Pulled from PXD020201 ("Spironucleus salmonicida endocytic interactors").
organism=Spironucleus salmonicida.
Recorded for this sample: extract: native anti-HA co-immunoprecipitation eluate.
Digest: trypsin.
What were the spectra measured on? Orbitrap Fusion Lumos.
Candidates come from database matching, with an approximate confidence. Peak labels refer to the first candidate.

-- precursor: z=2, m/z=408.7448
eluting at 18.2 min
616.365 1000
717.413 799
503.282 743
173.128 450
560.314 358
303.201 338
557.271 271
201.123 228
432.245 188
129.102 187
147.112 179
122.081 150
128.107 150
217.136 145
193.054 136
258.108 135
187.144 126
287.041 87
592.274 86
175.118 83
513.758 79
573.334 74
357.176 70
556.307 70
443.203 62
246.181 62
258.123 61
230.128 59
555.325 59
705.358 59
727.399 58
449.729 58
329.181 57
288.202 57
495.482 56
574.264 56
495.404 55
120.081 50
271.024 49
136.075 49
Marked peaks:
| m/z | ion |
|---|---|
| 147.112 | y1 |
| 246.181 | y2 |
| 303.201 | y3 |
| 432.245 | y4 |
| 503.282 | y5 |
| 616.365 | y6 |
| 717.413 | y7 |
| 201.123 | b2 |
| 129.102 | y1-H2O |
| 173.128 | a2 |
| 258.108 | internal AEG |
| 357.176 | internal AEGV |
Peptide: VTIAEGVK
Posterior probability: 99%
Theoretical neutral mass: 815.4753 Da | Mass error: -0.3 ppm | Cleavages seen: 7 of 7 | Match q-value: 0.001 | From protein: Protein phosphatase 2A regulatory subunit (SS50377_16825, V6LIC3) | Residues: 647-654 | Protein's organism: Spironucleus salmonicida | Residues the ladder does not order: none